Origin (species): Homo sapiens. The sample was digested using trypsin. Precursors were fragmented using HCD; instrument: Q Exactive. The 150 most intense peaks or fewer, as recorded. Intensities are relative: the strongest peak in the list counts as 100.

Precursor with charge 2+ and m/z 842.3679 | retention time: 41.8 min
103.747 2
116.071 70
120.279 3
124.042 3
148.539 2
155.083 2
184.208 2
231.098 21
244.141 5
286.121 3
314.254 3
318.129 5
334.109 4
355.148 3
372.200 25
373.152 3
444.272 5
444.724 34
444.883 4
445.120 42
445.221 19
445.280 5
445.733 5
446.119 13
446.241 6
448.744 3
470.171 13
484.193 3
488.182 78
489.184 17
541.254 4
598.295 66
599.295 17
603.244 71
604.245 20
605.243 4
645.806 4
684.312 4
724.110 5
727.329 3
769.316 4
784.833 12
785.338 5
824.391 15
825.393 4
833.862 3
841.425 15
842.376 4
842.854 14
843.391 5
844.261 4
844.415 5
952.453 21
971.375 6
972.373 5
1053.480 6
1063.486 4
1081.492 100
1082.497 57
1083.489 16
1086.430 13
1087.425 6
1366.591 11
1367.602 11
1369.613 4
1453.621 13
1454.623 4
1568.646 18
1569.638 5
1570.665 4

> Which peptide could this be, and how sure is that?
SRQPEPEQEPGMSDP, probability 99%

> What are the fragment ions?
116.071  y1
155.083  int PG
231.098  y2
244.141  b2
286.121  int PGM
318.129  y3
334.109  int MSD
372.200  b3
373.152  int PGMS
488.182  y5-H2O
489.184  y5-H2O M+1
541.254  b9^2+
598.295  b5
599.295  b5 M+1
603.244  y6
604.245  y6 M+1
727.329  b13^2+
784.833  b14^2+
785.338  b14^2+ M+1
824.391  b7
825.393  b7 M+1
833.862  parent-NH3^2+
952.453  b8
971.375  y9-H2O
972.373  y9-H2O M+1
1063.486  b9-H2O
1081.492  b9
1082.497  b9 M+1
1086.430  y10
1087.425  y10 M+1
1366.591  b12
1367.602  b12 M+1
1453.621  b13
1454.623  b13 M+1
1568.646  b14
1569.638  b14 M+1

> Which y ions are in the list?
y1, y2, y3, y6 and y10.

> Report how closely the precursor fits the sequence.
Theory gives m/z 842.3676; the error is then +0.4 ppm.